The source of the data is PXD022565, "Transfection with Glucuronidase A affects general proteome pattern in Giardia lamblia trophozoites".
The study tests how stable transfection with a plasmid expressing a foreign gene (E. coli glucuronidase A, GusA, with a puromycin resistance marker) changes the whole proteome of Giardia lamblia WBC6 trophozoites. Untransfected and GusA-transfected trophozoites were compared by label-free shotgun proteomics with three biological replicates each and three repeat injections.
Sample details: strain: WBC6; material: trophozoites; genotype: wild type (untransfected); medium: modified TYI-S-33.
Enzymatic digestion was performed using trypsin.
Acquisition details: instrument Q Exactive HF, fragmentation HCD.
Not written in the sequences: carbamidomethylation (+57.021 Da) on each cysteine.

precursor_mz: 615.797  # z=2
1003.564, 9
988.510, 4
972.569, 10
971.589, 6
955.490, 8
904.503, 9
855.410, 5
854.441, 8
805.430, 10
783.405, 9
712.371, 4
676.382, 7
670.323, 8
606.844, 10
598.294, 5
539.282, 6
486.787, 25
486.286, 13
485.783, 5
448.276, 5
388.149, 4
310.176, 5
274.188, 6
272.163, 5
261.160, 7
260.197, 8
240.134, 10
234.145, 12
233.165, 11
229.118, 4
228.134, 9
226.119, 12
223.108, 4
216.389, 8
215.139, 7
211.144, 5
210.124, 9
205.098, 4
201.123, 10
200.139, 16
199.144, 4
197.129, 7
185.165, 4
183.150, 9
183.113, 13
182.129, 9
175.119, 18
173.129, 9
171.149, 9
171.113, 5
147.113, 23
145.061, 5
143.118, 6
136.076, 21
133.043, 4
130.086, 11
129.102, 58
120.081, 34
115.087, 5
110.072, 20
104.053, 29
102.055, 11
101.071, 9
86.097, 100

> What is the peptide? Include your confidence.
SGMTALMYAASK
Certainty: 0.99

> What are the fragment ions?
m/z 147.113: y1
m/z 234.145: y2
m/z 539.282: y5
m/z 670.323: y6
m/z 783.405: y7
m/z 854.441: y8
m/z 955.490: y9
m/z 145.061: b2
m/z 129.102: y1-H2O
m/z 130.086: y1-NH3
m/z 86.097: imm. L/I
m/z 104.053: imm. M
m/z 136.076: imm. Y

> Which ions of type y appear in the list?
y1, y2, y5, y6, y7, y8 and y9.

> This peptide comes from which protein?
Protein 21.1 (QR46_1039, A0A132NXV0), residues 135 to 146.

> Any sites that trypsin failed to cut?
No, none.

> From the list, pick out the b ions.
b2.